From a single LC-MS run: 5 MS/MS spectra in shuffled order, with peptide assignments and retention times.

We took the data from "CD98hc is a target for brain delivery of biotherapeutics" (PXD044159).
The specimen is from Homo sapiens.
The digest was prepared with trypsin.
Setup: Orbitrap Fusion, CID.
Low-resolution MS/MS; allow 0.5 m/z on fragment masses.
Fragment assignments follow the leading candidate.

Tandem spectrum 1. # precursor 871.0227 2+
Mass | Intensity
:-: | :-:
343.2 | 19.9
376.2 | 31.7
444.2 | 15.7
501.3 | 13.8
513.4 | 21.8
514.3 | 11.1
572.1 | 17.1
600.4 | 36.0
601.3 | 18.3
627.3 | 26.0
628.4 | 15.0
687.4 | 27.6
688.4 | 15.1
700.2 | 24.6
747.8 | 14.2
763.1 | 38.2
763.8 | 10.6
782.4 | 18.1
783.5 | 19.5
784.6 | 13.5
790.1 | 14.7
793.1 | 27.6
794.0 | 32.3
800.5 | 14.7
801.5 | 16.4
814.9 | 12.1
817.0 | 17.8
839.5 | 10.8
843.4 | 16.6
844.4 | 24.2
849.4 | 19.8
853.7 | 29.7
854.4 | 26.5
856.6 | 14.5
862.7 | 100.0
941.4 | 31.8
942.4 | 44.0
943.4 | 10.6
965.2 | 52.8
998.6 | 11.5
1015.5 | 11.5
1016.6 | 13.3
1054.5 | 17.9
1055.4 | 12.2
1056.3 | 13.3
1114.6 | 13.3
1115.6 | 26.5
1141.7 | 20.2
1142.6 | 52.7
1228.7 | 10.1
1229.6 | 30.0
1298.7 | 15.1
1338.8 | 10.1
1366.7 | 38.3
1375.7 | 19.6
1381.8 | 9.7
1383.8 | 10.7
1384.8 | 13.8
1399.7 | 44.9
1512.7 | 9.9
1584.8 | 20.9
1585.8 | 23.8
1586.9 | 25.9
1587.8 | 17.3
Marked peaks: 376.2 (y1), 513.4 (y2), 627.3 (y3), 854.4 (y5), 941.4 (y6), 1054.5 (y7), 1141.7 (y8), 700.2 (y11++), 343.2 (b1), 444.2 (b2), 501.3 (b3), 600.4 (b4), 687.4 (b5), 800.5 (b6), 1015.5 (b8), 1114.6 (b9), 1228.7 (b10), 782.4 (b6-H2O), 998.6 (b8-NH3), 601.3 (b4 iso1), 688.4 (b5 iso1), 1055.4 (y7 iso1)
Interpretation: [TMT6plex]-LTGVSISQVNHK[TMT6plex] [very high]
Elution time: 70.5 minutes

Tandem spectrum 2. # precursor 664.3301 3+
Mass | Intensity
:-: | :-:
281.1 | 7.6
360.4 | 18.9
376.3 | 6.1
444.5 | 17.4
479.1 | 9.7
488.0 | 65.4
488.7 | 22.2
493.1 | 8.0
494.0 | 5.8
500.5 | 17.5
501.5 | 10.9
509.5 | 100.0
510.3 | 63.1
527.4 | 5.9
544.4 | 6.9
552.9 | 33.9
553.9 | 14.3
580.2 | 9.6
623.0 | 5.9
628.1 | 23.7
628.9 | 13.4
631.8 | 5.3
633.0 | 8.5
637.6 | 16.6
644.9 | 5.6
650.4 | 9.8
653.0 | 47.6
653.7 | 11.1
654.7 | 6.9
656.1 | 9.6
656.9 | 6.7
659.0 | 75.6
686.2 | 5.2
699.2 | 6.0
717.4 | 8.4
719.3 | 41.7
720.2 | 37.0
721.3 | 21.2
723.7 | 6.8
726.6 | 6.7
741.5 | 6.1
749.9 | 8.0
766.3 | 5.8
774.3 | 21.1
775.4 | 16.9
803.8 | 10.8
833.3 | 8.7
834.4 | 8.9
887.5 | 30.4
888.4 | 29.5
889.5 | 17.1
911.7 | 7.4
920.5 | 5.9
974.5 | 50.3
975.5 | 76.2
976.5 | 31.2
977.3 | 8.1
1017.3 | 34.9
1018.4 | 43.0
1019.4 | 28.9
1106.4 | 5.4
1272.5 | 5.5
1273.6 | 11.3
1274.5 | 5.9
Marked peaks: 493.1 (y4), 719.3 (y6), 833.3 (y7), 1017.3 (y9), 509.5 (y9++), 552.9 (y10++), 717.4 (b4), 774.3 (b5), 887.5 (b6), 974.5 (b7), 488.0 (b7++), 580.2 (b9++), 1272.5 (b10), 749.9 (b12++), 527.4 (b8-H2O++)
Interpretation: [TMT6plex]-PGFWGLSPSNPEGC[Carbamidomethyl]TR [high]
Elution time: 108.6 minutes

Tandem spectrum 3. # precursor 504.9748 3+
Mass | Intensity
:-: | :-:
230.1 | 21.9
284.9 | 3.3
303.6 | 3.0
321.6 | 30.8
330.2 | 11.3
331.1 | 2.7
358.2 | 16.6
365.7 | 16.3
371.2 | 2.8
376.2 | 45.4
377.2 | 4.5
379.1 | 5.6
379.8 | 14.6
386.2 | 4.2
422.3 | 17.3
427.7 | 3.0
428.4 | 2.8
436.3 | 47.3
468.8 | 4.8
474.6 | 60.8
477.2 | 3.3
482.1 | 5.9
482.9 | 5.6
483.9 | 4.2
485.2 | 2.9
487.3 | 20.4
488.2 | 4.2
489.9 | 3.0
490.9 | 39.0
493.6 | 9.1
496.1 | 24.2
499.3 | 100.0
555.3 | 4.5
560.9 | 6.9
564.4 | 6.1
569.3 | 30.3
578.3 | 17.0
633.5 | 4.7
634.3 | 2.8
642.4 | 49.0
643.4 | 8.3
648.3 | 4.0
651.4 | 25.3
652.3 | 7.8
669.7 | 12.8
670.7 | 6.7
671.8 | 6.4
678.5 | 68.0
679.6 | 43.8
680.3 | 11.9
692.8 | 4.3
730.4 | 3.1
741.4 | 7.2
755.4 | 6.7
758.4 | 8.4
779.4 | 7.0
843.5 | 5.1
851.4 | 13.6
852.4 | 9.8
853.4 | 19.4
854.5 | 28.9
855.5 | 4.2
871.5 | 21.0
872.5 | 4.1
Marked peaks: 376.2 (y1), 642.4 (y3), 321.6 (y3++), 755.4 (y4), 854.5 (y5), 564.4 (y7++), 386.2 (b1), 499.3 (b2), 330.2 (b3++), 758.4 (b4), 379.8 (b4++), 871.5 (b5), 436.3 (b5++), 569.3 (b7++), 487.3 (y2-H2O), 741.4 (b4-NH3), 358.2 (a1 or y1-H2O), 377.2 (y1 iso1), 488.2 (y2-H2O iso1), 643.4 (y3 iso1), 855.5 (y5 iso1), 872.5 (b5 iso1)
Interpretation: [TMT6plex]-RLC[Carbamidomethyl]VLHEK[TMT6plex] [very high]
Elution time: 27.0 minutes

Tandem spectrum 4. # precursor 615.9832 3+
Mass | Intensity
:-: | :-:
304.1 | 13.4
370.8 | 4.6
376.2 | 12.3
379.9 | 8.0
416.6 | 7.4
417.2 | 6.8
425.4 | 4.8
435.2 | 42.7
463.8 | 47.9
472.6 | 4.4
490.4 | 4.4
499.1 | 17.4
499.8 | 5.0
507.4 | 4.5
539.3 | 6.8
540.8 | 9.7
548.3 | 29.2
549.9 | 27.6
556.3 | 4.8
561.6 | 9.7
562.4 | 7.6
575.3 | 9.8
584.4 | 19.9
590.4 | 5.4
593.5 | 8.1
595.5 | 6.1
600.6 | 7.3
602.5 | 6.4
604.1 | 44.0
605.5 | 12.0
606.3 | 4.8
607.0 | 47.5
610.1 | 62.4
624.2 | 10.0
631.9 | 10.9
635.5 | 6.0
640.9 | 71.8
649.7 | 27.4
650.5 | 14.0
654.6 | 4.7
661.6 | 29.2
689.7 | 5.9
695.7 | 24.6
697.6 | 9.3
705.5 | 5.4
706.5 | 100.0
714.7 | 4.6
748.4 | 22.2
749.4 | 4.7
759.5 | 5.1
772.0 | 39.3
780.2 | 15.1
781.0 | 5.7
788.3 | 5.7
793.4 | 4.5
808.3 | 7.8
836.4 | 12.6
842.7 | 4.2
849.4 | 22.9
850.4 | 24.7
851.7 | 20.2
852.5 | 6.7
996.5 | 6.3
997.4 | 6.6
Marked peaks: 304.1 (y2), 435.2 (y3), 748.4 (y6), 849.4 (y7), 996.5 (y8), 793.4 (b7), 850.4 (b8), 997.4 (b9), 549.9 (b10++), 593.5 (b11++), 706.5 (b13++), 772.0 (b14++), 836.4 (b15++), 540.8 (b10-H2O++), 584.4 (b11-H2O++), 499.1 (y8++ or b9++), 548.3 (y4 or b4), 640.9 (b12-H2O++ or y12-H2O++), 649.7 (y12++ or b12++), 610.1 (prec-H2O+++), 749.4 (y6 iso1)
Interpretation: [TMT6plex]-FGGGTGSGFTSLLMER [very high]
Elution time: 144.1 minutes

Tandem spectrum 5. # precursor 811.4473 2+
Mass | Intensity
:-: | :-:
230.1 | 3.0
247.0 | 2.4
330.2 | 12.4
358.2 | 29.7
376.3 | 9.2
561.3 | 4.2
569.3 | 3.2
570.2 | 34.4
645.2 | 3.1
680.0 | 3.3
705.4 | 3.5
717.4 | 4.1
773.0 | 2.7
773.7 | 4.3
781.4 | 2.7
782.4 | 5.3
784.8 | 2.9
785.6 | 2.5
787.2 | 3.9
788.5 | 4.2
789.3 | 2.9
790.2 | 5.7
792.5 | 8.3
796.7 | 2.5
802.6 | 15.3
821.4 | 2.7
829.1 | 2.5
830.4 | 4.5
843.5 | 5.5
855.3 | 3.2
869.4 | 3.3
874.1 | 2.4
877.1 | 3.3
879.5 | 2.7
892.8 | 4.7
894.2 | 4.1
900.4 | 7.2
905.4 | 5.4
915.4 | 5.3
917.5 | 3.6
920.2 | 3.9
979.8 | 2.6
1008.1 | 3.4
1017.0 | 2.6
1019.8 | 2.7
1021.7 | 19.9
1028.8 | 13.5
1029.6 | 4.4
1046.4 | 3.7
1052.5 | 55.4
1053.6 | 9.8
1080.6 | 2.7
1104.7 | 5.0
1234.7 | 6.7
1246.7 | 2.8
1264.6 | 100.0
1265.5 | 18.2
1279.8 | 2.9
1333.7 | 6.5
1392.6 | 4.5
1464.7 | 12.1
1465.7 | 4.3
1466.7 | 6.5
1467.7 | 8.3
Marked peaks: 705.4 (y7), 792.5 (y8), 905.4 (y9), 1052.5 (y10), 1264.6 (y12), 358.2 (b1), 570.2 (b3), 717.4 (b4), 830.4 (b5), 917.5 (b6), 1234.7 (b9), 1333.7 (b10), 900.4 (b6-NH3), 330.2 (a1), 802.6 (prec-H2O++), 1053.6 (y10 iso1), 1265.5 (y12 iso1)
Interpretation: [TMT6plex]-QPDFISFGLVGGR [very high]
Elution time: 144.9 minutes